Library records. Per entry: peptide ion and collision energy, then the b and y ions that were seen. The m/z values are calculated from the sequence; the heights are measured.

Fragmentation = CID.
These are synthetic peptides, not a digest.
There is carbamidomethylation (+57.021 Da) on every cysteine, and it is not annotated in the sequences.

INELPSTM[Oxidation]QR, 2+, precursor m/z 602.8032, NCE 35
228.134  7.0 b2,
357.177  24.0 b3,
368.176  2.0 y6++,
424.718  1.0 y7++,
450.213  2.0 y3,
470.261  36.0 b4,
489.240  1.0 y8++,
546.261  2.0 y9++,
551.261  1.0 y4,
638.293  3.0 y5,
735.345  100.0 y6,
848.429  12.0 y7,
977.472  7.0 y8

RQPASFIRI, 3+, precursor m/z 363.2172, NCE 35
191.614  16.7 b3++,
227.132  66.7 b4++,
270.648  33.3 b5++,
274.681  16.7 y4++,
285.167  25.0 b2,
318.197  16.7 y5++,
344.182  16.7 b6++,
353.716  25.0 y6++,
401.287  41.7 y3,
402.242  8.3 y7++,
453.257  16.7 b4,
478.775  8.3 b8++,
540.289  16.7 b5,
548.355  33.3 y4,
635.388  100.0 y5

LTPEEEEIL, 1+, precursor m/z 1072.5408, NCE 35
503.271  1.0 y4,
570.277  3.0 b5,
632.314  2.0 y5,
699.320  7.0 b6,
828.362  34.0 b7,
858.409  59.0 y7,
941.446  100.0 b8,
959.457  3.0 y8

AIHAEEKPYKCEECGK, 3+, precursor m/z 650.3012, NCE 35
322.187  20.8 b3,
364.165  12.5 y3,
393.224  8.3 b4,
493.208  8.3 y4,
520.264  8.3 b9++,
522.267  12.5 b5,
537.223  8.3 y8++,
584.311  16.7 b10++,
585.750  66.7 y9++,
622.250  25.0 y5,
714.318  16.7 y11++,
728.848  8.3 b12++,
779.405  54.2 b7,
782.281  29.2 y6,
793.369  12.5 b13++,
814.358  100.0 y13++,
873.385  12.5 b14++,
876.457  8.3 b8,
882.888  41.7 y14++,
901.895  12.5 b15++,
910.376  16.7 y7,
1073.439  12.5 y8,
1170.492  25.0 y9

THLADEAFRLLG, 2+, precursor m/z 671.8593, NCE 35
239.114  16.0 b2,
334.156  2.0 b6++,
352.198  16.0 b3,
423.235  5.0 b4,
458.309  8.0 y4,
521.259  22.0 b9++,
538.262  8.0 b5,
552.806  1.0 y10++,
577.801  96.0 b10++,
605.377  8.0 y5,
621.336  12.0 y11++,
634.343  100.0 b11++,
676.414  3.0 y6,
738.342  5.0 b7,
805.457  11.0 y7,
885.410  6.0 b8,
920.484  16.0 y8,
991.521  36.0 y9,
1041.511  4.0 b9,
1104.605  44.0 y10,
1154.595  3.0 b10